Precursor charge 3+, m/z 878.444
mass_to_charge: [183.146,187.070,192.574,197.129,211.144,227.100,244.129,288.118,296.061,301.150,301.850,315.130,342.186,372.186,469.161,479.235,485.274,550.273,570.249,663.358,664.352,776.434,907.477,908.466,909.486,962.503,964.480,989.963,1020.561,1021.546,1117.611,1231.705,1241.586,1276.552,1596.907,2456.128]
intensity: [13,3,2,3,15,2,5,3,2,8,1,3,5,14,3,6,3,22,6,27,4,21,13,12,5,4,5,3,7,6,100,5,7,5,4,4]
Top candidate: TAQAINDFNNGEQLPLMILANW[Trp->Kynurenin]R
Confidence: weak
Runners-up: none
Measured neutral mass: 2632.310 Da
Peak labels: 187.070 (int(GE)) | 211.144 (int(LP)) | 301.150 (b3) | 315.130 (int(GEQ)) | 342.186 (int(PLM)) | 372.186 (b4) | 479.235 (y3) | 485.274 (b5) | 550.273 (y4) | 663.358 (y5) | 776.434 (y6) | 907.477 (y7) | 1020.561 (y8) | 1117.611 (y9)

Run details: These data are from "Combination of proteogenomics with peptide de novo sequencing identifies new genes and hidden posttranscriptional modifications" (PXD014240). Taxonomy: Sordaria macrospora. Sample conditions: strain: R19027 (wild type); genotype: wild type; genome: PRJNA391581; material: mycelium; time: 7 days; medium: BMM liquid medium; method: trypsin digestion, pH 8. The sample was digested using trypsin.